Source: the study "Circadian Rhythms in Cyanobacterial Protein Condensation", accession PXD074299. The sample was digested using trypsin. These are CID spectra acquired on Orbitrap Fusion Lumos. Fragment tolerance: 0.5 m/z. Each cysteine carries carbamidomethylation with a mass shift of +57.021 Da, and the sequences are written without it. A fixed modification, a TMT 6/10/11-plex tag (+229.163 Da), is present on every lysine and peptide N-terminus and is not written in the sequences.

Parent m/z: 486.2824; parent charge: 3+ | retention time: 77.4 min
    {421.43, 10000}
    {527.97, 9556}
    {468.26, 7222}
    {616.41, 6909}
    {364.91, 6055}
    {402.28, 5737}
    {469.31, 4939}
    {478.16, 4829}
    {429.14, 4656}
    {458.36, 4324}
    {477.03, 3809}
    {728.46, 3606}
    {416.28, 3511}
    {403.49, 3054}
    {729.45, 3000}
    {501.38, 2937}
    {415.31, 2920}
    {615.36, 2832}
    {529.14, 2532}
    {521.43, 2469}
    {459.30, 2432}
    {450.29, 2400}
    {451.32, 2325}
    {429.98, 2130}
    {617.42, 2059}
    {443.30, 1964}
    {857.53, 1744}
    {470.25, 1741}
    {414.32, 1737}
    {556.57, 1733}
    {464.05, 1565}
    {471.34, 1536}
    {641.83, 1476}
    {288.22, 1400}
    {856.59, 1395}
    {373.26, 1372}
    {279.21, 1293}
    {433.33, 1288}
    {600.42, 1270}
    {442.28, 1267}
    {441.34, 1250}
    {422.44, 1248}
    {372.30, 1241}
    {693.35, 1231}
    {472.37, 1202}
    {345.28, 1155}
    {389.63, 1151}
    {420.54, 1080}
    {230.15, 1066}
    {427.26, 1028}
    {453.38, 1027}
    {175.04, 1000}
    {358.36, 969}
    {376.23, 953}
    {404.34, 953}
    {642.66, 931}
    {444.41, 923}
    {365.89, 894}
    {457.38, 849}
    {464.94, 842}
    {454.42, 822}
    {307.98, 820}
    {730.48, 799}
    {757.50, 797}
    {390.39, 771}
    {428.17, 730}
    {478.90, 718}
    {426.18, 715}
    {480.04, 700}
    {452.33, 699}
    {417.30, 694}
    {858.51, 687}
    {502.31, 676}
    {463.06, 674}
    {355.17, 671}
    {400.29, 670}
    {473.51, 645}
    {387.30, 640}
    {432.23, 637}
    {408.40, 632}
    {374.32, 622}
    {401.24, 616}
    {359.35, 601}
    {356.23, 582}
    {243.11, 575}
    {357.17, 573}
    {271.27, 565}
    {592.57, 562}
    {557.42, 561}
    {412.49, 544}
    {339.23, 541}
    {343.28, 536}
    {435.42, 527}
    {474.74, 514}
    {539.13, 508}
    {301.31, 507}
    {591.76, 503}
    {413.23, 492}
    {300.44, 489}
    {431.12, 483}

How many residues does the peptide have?
11 residues.

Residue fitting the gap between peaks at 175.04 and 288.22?
Difference 113.18, in line with leucine or isoleucine (L/I) (residue mass 113.08).

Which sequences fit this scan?
DAAQLLEAQLR (0.99)

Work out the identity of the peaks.
y1 175.04
y2 288.22
y5 616.41
b1 345.28
b4 615.36
b5 728.46
b5 2+ 364.91
b6 2+ 421.43
b10 2+ 641.83
y3 or b2 416.28
b7-H2O 2+ or y8-H2O 2+ 477.03
b8 2+ or y9 2+ 521.43
y5 13C 617.42

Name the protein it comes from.
FAD dependent oxidoreductase (Synpcc7942_0044, Q31S93), residues 126 to 136 (not unique: other genes encoding it, 1).

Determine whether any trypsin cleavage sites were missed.
None.

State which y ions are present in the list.
y1, y2 and y5.